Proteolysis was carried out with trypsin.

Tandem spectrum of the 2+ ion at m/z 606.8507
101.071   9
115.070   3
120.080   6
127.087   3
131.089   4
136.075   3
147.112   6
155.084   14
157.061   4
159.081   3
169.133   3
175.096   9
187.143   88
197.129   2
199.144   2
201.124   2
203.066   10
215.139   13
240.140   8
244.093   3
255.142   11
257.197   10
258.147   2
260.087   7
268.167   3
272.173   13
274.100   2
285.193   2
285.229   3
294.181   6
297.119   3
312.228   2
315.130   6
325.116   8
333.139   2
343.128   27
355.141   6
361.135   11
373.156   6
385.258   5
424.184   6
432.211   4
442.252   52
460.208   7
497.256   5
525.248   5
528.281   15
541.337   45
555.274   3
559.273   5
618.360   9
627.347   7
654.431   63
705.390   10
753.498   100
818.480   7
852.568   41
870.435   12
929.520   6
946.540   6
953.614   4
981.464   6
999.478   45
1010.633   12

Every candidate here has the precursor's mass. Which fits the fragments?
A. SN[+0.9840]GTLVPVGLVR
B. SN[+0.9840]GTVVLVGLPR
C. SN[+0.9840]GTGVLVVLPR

B

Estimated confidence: 0.99
Peak identities: y7 753.50; y6 654.43; y8 852.57; b4-H2O 343.13; y2 272.17; y10 1010.63; y2-NH3 255.14; b4 361.14; b2 203.07; b5 460.21; b3 260.09; b6 559.27; y3 385.26; y9 953.61; a5 432.21; internal GLP 268.17; internal VV 199.14; internal TV 201.12; a4 333.14; internal VVL 312.23; internal GTV 258.15